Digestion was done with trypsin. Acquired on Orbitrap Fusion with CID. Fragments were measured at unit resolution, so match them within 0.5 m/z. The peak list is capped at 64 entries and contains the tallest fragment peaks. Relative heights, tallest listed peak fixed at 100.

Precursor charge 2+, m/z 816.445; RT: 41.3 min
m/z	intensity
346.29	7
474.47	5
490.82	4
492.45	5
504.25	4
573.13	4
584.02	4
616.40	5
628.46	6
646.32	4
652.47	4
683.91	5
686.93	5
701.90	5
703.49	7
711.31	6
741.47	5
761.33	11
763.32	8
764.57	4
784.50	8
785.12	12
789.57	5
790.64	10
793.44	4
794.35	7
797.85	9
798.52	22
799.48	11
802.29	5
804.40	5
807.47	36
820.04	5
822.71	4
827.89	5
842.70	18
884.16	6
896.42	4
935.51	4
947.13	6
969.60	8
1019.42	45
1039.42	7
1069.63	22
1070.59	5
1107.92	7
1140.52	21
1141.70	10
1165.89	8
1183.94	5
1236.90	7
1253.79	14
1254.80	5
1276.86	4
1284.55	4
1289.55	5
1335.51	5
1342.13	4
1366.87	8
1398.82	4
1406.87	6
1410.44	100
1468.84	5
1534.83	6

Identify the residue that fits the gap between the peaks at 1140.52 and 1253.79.
Observed difference: 113.27. Matching residue: leucine or isoleucine (L/I). Residue mass: 113.08.

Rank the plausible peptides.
{"EK[+8.0142]LLATEQEDAAVAK[+8.0142]": "99%"}

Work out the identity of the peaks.
474.47 -> b4-H2O | 492.45 -> b4 | 793.44 -> b7 | 807.47 -> precursor-H2O++ | 1069.63 -> y10 | 1070.59 -> y10 isotope | 1140.52 -> y11 | 1141.70 -> y11 isotope | 1165.89 -> b10 | 1253.79 -> y12 | 1254.80 -> y12 isotope | 1366.87 -> y13 | 1406.87 -> b13

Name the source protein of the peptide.
Ribosome-binding protein 1 (Rrbp1, Q99PL5), residues 909 to 923.

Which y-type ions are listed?
y10, y11, y12 and y13.

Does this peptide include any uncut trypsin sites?
None were missed.